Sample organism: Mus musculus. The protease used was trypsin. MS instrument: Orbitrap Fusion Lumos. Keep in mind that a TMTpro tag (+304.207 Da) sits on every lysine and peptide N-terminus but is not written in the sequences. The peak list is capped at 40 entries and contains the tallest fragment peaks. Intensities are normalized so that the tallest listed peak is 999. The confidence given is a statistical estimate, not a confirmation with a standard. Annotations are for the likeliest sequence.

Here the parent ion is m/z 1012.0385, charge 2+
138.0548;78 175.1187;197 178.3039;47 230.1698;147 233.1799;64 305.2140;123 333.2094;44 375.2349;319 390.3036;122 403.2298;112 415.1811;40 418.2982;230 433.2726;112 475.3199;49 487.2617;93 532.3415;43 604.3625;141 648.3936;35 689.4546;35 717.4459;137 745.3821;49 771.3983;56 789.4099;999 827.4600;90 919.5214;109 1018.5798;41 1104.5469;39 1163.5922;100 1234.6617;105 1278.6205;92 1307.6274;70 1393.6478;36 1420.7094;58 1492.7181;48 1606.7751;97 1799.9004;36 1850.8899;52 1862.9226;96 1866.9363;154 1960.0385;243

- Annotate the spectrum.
  175.1187: y1 +R; 375.2349: y3 +SL; 789.4099: y7; 1104.5469: y10 +VTD; 418.2982: b1 +L; 475.3199: b2 +G; 604.3625: b3 +E; 717.4459: b4 +L; 919.5214: b5 +W(ox); 1018.5798: b6 +V; 1234.6617: b8 +TD; 771.3983: y7-H2O; 390.3036: a1; 689.4546: a4; 415.1811: internal TDPT; 305.2140: whole tag

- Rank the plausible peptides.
  LGELW(ox)VTDPTTDSLR [90%]